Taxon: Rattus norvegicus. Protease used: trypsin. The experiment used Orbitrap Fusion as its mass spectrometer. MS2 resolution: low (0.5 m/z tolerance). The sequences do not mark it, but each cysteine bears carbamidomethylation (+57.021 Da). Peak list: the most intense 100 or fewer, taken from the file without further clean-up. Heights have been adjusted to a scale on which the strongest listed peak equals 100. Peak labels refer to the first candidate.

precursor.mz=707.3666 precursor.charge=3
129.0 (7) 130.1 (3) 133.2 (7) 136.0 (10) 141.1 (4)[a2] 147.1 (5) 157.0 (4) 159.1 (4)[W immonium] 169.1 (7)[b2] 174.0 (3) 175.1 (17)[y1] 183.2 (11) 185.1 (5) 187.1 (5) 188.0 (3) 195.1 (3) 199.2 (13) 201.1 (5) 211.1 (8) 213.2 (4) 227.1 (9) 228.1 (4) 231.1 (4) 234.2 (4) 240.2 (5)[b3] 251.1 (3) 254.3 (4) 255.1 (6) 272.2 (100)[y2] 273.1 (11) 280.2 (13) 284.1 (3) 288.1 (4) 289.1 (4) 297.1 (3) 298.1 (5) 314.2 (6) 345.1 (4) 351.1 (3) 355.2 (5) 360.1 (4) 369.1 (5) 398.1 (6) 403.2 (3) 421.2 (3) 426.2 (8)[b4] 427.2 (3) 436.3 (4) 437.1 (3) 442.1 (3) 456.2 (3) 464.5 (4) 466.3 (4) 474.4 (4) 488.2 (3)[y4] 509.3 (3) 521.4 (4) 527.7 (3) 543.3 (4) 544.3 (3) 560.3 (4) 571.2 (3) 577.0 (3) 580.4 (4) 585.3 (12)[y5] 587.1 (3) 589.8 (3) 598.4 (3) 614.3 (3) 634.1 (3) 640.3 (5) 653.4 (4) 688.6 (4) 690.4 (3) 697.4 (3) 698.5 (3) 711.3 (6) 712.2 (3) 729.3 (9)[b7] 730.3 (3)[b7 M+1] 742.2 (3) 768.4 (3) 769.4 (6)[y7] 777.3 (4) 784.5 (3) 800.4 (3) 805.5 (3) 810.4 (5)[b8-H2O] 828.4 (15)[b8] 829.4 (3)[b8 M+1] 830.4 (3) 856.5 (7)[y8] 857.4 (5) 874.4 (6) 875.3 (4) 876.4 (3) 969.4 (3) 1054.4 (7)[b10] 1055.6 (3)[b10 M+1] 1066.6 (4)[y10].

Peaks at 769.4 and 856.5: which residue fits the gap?
gap=87.1; residue=serine (S); residue mass=87.0

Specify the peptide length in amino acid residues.
Residue count: 20.

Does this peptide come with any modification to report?
No reportable modification.

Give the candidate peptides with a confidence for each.
  APAWATMVPEPISALPTDPR, 99%